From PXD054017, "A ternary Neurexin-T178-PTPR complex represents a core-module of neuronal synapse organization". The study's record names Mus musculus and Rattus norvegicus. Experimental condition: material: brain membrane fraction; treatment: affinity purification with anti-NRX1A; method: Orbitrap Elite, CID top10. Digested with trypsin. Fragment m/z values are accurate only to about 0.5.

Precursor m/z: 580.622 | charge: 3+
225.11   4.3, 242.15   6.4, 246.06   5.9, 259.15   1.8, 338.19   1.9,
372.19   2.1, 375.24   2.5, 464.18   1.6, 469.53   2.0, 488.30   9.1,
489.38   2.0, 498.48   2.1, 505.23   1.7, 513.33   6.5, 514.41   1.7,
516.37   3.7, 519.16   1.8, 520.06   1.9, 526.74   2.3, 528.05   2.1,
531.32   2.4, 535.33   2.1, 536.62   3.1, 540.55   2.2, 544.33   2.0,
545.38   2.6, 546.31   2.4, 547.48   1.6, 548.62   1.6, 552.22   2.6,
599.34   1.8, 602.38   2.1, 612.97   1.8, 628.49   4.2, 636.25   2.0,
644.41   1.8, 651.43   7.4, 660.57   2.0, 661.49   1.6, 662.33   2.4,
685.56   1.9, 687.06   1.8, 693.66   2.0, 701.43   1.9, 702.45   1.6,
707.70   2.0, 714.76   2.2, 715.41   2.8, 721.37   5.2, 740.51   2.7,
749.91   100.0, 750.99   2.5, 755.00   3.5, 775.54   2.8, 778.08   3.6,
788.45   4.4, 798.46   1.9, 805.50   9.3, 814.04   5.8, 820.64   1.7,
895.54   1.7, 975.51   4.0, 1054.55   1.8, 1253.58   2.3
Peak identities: 225.11 b2-NH3, 242.15 b2, 246.06 y2, 375.24 y3, 488.30 y4, 489.38 y4 M+1, 513.33 y8++, 545.38 b9++, 628.49 y10++, 651.43 y5, 715.41 b6, 721.37 y11++, 749.91 y12++, 814.04 y13++
First choice: LQGWDDRAFYLEAR [confident]
Chemical formula: C79H114N22O23
Calculated monoisotopic mass: 1738.8427 Da
Share of listed intensity explained: 58%
Cleavages seen: 9 of 13
Protein: Protein THEM6 (Them6, Q80ZW2)
Species: Mus musculus
Precursor neutral mass: 1738.844 Da